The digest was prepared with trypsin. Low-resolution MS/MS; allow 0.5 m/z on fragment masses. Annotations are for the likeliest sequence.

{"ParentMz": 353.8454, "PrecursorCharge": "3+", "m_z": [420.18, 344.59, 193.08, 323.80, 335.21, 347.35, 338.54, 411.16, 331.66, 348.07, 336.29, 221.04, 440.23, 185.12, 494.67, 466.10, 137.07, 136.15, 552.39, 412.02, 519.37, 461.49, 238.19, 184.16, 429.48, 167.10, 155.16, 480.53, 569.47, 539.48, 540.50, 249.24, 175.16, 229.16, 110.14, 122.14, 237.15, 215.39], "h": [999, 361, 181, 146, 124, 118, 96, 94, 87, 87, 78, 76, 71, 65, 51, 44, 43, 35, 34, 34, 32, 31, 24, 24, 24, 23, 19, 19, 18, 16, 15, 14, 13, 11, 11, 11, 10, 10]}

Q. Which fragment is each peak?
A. y6(2+) 420.18; a2 193.08; y7(3+) 335.21; y5(2+) 338.54; y3 411.16; prec-18(3+) 348.07; b2 221.04; y1 185.12; imm Y 136.15; y3 isotope 412.02; y1-18 167.10

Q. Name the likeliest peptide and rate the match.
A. {"GYYK(+8.01)EPER(+10.01)": 0.99}

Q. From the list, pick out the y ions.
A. y1, y3, y5, y6 and y7.

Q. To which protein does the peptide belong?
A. Putative long chain fatty acid-CoA ligase VraA (NWMN_2506, A0A0H3KAL4), residues 387 to 394.

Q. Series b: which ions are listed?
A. b2.